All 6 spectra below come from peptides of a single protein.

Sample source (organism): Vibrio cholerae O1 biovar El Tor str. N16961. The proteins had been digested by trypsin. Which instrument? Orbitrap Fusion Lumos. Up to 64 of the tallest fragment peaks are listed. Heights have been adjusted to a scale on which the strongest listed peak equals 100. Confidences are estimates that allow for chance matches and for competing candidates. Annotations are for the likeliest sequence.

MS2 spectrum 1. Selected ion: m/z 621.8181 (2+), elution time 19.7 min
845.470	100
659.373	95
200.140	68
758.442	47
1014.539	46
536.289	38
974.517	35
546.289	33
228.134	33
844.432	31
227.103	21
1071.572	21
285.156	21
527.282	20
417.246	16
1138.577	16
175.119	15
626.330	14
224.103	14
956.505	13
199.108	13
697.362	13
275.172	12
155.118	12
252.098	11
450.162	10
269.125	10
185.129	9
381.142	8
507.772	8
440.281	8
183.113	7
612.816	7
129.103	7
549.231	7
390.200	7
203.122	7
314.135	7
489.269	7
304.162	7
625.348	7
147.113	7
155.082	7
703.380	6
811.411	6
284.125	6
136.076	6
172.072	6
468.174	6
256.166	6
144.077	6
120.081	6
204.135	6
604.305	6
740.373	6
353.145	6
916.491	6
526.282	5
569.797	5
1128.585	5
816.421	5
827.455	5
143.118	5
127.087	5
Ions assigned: 175.119 y1 +R, 304.162 y2 +E, 417.246 y3 +L, 546.289 y4 +E, 659.373 y5 +I, 758.442 y6 +V, 845.470 y7 +S, 974.517 y8 +E, 1071.572 y9 +P, 536.289 y9(2+), 1128.585 y10 +G, 172.072 b2 +NG, 269.125 b3 +P, 956.505 y8-H2O, 527.282 y9-H2O(2+), 252.098 b3-NH3, 381.142 b4-NH3, 468.174 b5-NH3, 144.077 a2, 612.816 precursor-H2O(2+), 127.087 int GP-CO, 155.082 int GP, 199.108 int PE-CO, 227.103 int PE, 284.125 int GPE, 314.135 int PES
Peptide: NGPESVIELER, 0.99
Probable second peptide in the scan: NIGIFAHVDAGK [z=2] - 147.113 y1, 204.135 y2, 228.134 b2, 275.172 y3, 285.156 b3, 390.200 y4, 489.269 y5, 626.330 y6, 697.362 y7, 844.432 y8, 1014.539 y10

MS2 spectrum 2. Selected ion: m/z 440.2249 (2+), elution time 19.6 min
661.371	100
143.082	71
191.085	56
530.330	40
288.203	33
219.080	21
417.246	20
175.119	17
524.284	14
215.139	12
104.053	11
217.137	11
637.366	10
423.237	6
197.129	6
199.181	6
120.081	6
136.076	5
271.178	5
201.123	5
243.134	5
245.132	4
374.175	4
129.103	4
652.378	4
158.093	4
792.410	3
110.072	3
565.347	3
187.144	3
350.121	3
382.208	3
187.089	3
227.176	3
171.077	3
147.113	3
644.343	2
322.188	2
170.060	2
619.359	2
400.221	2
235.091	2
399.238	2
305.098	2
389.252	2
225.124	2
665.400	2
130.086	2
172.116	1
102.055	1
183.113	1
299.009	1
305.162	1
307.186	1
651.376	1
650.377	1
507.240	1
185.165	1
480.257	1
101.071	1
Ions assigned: 175.119 y1 +R, 288.203 y2 +I, 417.246 y3 +E, 530.330 y4 +I, 661.371 y5 +M, 792.410 y6 +M, 219.080 b2 +SM, 350.121 b3 +M, 158.093 y1-NH3, 271.178 y2-NH3, 399.238 y3-H2O, 400.221 y3-NH3, 644.343 y5-NH3, 191.085 a2, 215.139 int IE-CO, 217.137 int MI-CO, 225.124 int IE-H2O, 243.134 int IE, 245.132 int MI, 374.175 int MIE, 102.055 Imm-E, 104.053 Imm-M
Peptide: SMMIEIR, 0.99

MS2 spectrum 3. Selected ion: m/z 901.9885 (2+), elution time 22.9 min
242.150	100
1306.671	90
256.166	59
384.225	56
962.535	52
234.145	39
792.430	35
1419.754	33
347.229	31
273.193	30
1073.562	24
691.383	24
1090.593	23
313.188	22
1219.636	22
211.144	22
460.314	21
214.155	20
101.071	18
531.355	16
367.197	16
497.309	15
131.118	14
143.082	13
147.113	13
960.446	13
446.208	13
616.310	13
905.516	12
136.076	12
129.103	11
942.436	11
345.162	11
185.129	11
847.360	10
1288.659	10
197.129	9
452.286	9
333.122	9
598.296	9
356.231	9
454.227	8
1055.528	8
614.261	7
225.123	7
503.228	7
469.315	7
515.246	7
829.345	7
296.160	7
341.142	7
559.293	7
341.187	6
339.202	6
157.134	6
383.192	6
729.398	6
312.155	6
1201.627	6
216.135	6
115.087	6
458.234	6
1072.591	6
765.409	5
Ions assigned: 147.113 y1 +K, 234.145 y2 +S, 347.229 y3 +L, 460.314 y4 +L, 531.355 y5 +A, 691.383 y6 +C[+57.0215], 792.430 y7 +T, 905.516 y8 +L, 962.535 y9 +G, 1090.593 y10 +Q, 1219.636 y11 +E, 1306.671 y12 +S, 1419.754 y13 +I, 143.082 b2 +AA, 256.166 b3 +L, 384.225 b4 +Q, 497.309 b5 +I, 129.103 y1-H2O, 216.135 y2-H2O, 1072.591 y10-H2O, 1073.562 y10-NH3, 1201.627 y11-H2O, 1288.659 y12-H2O, 765.409 y14-H2O(2+), 367.197 b4-NH3, 115.087 a2, 356.231 a4, 469.315 a5, 157.134 int AL-CO, 185.129 int AL, 214.155 int LQ-CO, 242.150 int LQ, 313.188 int ALQ, 333.122 int TC[+57.0215]A, 345.162 int C[+57.0215]AL, 446.208 int LTC[+57.0215]A, 101.071 Imm-Q
Peptide: AALQISEQGLTC[+57.0215]ALLSK, 0.99

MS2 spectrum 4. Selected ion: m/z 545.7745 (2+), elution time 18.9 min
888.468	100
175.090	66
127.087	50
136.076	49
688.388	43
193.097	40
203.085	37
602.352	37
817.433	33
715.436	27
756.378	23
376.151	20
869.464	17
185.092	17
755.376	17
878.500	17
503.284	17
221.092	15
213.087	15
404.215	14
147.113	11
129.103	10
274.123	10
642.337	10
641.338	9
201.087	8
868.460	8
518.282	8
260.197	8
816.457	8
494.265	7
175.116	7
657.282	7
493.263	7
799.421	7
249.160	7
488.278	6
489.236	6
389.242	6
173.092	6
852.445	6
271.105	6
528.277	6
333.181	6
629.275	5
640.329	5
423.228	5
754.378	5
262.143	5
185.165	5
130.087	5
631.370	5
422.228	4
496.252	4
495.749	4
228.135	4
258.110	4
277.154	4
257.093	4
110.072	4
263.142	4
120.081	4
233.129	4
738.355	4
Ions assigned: 147.113 y1 +K, 260.197 y2 +L, 389.242 y3 +E, 518.282 y4 +E, 631.370 y5 +L, 688.388 y6 +G, 817.433 y7 +E, 888.468 y8 +A, 203.085 b2 +AM, 274.123 b3 +A, 129.103 y1-H2O, 130.087 y1-NH3, 799.421 y7-H2O, 175.090 a2, 258.110 int AEG
Peptide: AMAEGLEELK, 0.99
Probable second peptide in the scan: GYLNFASTSK [z=2] - 221.092 b2, 422.228 y4, 493.263 y5, 640.329 y6, 754.378 y7

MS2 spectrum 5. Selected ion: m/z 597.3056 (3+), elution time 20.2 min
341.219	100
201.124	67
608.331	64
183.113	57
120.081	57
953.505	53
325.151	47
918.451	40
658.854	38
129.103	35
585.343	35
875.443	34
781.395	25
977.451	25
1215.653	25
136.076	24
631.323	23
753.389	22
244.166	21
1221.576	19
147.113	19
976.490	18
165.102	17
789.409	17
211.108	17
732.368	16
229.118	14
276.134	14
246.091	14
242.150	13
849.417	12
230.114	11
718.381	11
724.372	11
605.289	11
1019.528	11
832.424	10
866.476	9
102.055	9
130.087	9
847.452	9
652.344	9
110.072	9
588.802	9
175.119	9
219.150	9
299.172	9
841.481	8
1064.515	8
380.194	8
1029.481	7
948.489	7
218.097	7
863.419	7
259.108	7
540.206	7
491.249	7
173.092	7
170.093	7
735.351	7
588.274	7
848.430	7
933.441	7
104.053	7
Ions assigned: 147.113 y1 +K, 244.166 y2 +P, 341.219 y3 +P, 585.343 y5 +PF, 1019.528 y8 +YRD, 1215.653 y10 +PV, 608.331 y10(2+), 658.854 y11(2+) +T, 724.372 y12(2+) +M, 781.395 y13(2+) +N, 229.118 b2 +EV, 129.103 y1-H2O, 130.087 y1-NH3, 211.108 b2-H2O, 325.151 b3-H2O, 102.055 a1, 201.124 a2, 218.097 int NM-CO, 246.091 int NM, 631.323 int PVYRD, 104.053 Imm-M, 120.081 Imm-F, 136.076 Imm-Y
Peptide: EVNMTPVYRDPFPPK, 0.99

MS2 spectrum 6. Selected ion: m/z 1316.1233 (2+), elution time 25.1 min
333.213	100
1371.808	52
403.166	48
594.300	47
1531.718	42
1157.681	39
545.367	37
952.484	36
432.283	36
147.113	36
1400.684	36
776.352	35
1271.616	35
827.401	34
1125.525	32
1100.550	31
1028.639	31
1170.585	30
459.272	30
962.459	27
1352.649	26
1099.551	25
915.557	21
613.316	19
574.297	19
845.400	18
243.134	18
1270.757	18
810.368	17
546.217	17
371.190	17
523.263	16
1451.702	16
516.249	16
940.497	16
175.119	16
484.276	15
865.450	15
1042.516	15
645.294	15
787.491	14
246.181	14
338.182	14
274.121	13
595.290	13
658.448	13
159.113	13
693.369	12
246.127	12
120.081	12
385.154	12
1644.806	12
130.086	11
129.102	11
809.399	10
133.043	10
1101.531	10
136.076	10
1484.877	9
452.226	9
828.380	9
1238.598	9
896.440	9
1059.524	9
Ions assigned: 175.119 y1 +R, 338.182 y2 +Y, 452.226 y3 +N, 523.263 y4 +A, 594.300 y5 +A, 693.369 y6 +V, 865.450 y8 +TA, 952.484 y9 +S, 1099.551 y10 +F, 1170.585 y11 +A, 1400.684 y13 +ET, 1531.718 y14 +M, 1644.806 y15 +L, 243.134 b2 +IE, 403.166 b3 +C[+57.0215], 516.249 b4 +L, 645.294 b5 +E, 385.154 b3-H2O, 120.081 Imm-F, 133.043 Imm-C(cam), 136.076 Imm-Y, 1100.550 y10 iso1
Peptide: IEC[+57.0215]LELDNLMETAFSTAVAANYR, 0.99

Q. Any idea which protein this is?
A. Succinate dehydrogenase flavoprotein subunit (VC_2089, Q9KQB1).

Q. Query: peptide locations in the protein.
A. AALQISEQGLTCALLSK (22-38), NGPESVIELER (91-101), SMMIEIR (292-298), AMAEGLEELK (479-488), IECLELDNLMETAFSTAVAANYR (511-533), EVNMTPVYRDPFPPK (570-584).

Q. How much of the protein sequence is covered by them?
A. 14% of the protein: 83 of 588 residues.